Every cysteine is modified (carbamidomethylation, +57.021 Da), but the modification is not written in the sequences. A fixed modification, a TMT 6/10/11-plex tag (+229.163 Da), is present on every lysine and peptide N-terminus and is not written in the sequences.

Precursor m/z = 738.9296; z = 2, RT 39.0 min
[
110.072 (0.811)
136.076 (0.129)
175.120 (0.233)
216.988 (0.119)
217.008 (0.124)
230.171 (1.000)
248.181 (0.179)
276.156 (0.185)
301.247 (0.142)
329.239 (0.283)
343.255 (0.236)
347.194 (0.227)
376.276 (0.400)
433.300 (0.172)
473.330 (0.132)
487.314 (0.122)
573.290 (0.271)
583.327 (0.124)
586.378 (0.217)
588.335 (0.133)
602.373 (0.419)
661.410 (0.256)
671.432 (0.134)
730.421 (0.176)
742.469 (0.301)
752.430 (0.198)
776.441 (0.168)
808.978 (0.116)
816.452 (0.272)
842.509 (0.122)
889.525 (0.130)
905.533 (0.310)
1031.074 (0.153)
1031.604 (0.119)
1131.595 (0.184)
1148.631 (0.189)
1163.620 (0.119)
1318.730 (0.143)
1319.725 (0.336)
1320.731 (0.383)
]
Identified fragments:
230.171  whole tag
376.276  y(1)
329.239  b(1)
816.452  b(5)
661.410  y(4)
1148.631  y(8)
1131.595  y(8)-17
730.421  parent-17(2+)
433.300  y(2)
776.441  y(5)
301.247  a(1)
588.335  b(3)
889.525  y(6)
Best match: VCVIDEVGK
Match confidence: firm, 99%
Mods: only the fixed ones; Elemental formula: C59[13C]8H115N13[15N]2O19S; Monoisotopic mass: 1475.8423 Da; Intensity explained: 37%; Species: Rattus norvegicus; Residues whose order the peaks leave open: C2-V3, E6-V7

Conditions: The sample was obtained from Rattus norvegicus. The sample: material: adenohypophysis; multiplexed conditions: negative control and GnRH (gonadorelin) treated. The proteins were cleaved with trypsin. The peptide ions were fragmented by HCD; the mass spectrometer was Q Exactive HF.